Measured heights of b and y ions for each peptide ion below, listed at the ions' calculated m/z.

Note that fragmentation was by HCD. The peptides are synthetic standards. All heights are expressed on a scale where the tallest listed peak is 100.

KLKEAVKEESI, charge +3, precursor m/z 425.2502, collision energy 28
132.102 <92>[y1] 219.134 <30>[y2] 242.186 <14>[b2] 250.166 <2>[b4^2] 285.684 <3>[b5^2]
335.218 <3>[b6^2] 370.281 <7>[b3] 399.266 <4>[b7^2] 463.787 <10>[b8^2] 499.324 <4>[b4]
516.782 <3>[y9^2] 528.308 <24>[b9^2] 570.361 <10>[b5] 571.824 <100>[b10^2] 573.324 <20>[y10^2]
605.314 <24>[y5] 669.429 <26>[b6] 704.383 <7>[y6] 775.420 <3>[y7] 797.524 <4>[b7]
904.462 <3>[y8]

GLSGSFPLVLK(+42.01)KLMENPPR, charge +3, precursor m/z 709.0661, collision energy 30
171.113 <18>[b2] 175.119 <2>[y1] 258.145 <5>[b3] 369.224 <11>[y3] 402.198 <1>[b5]
483.267 <8>[y4] 492.768 <1>[y8^2] 549.267 <1>[b6] 577.821 <3>[y9^2] 612.310 <6>[y5]
634.363 <6>[y10^2] 683.897 <10>[y11^2] 740.439 <8>[y12^2] 743.350 <10>[y6] 788.966 <96>[y13^2]
856.435 <13>[y7] 862.500 <27>[y14^2] 906.016 <18>[y15^2] 934.527 <37>[y16^2] 978.043 <100>[y17^2]
984.530 <13>[y8] 1154.635 <9>[y9] 1267.719 <10>[y10] 1366.787 <4>[y11] 1576.924 <3>[y13]

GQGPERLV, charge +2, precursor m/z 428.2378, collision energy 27
118.086 <3>[y1] 186.087 <28>[b2] 231.170 <2>[y2] 243.109 <5>[b3] 307.187 <10>[y5^2]
335.698 <8>[y6^2] 387.271 <5>[y3] 399.727 <1>[y7^2] 516.314 <4>[y4] 613.367 <19>[y5]
625.305 <1>[b6] 670.388 <100>[y6] 738.389 <2>[b7]

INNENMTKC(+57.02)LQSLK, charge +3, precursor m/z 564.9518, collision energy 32
147.113 <17>[y1] 228.134 <20>[b2] 260.197 <9>[y2] 347.229 <19>[y3] 438.752 <1>[y7^2]
475.287 <10>[y4] 489.276 <2>[y8^2] 554.796 <4>[y9^2] 588.372 <11>[y5] 611.818 <19>[y10^2]
676.339 <17>[y11^2] 733.361 <61>[y12^2] 748.402 <28>[y6] 790.382 <100>[y13^2] 876.497 <11>[y7]
977.545 <16>[y8] 1108.585 <7>[y9] 1222.628 <6>[y10]

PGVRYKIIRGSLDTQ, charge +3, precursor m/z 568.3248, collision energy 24
147.076 <73>[y1] 248.124 <29>[y2] 351.208 <3>[b6^2] 363.151 <2>[y3] 407.750 <4>[b7^2]
464.292 <1>[b8^2] 542.343 <3>[b9^2] 614.370 <2>[b11^2] 670.912 <14>[b12^2] 701.409 <1>[b6]
728.425 <100>[b13^2] 778.949 <99>[b14^2] 803.457 <2>[y14^2] 889.474 <2>[y8]

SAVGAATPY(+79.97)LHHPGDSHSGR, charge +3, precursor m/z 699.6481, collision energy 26
159.076 <12>[b2] 258.145 <12>[b3] 315.166 <37>[b4] 386.203 <11>[b5] 457.241 <5>[b6]
558.288 <4>[b7] 770.328 <74>[y13^2] 812.365 <11>[y8] 820.852 <63>[y14^2] 821.357 <27>[b16^2]
856.370 <60>[y15^2] 891.889 <13>[y16^2] 920.400 <100>[y17^2] 949.423 <4>[y9] 969.934 <11>[y18^2]

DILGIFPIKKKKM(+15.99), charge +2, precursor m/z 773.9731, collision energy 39
166.053 <18>[y1] 229.118 <95>[b2] 294.148 <25>[y2] 342.202 <34>[b3] 396.262 <3>[y6^2]
399.224 <100>[b4] 422.243 <25>[y3] 444.789 <25>[y7^2] 512.308 <5>[b5] 518.323 <12>[y8^2]
550.338 <21>[y4] 603.376 <3>[y10^2] 659.918 <2>[y11^2] 678.433 <21>[y5] 791.517 <6>[y6]
888.570 <33>[y7] 1035.638 <12>[y8] 1125.703 <2>[b10] 1205.744 <5>[y10]

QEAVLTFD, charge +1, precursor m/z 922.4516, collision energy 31
258.108 <48>[b2] 281.113 <17>[y2] 329.146 <100>[b3] 428.214 <50>[b4] 642.346 <8>[b6]

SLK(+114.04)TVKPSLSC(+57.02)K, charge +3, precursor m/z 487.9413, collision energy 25
147.113 <2>[y1] 201.123 <17>[b2] 307.143 <2>[y2] 346.176 <32>[y6^2] 386.240 <8>[b6^2]
394.175 <3>[y3] 410.223 <10>[y7^2] 434.766 <1>[b7^2] 443.261 <20>[b3] 459.758 <2>[y8^2]
478.282 <1>[b8^2] 507.260 <3>[y4] 510.281 <29>[y9^2] 544.309 <3>[b4] 594.292 <5>[y5]
631.350 <100>[y10^2] 643.377 <11>[b5] 687.892 <4>[y11^2] 691.344 <40>[y6] 771.472 <2>[b6]
819.439 <2>[y7]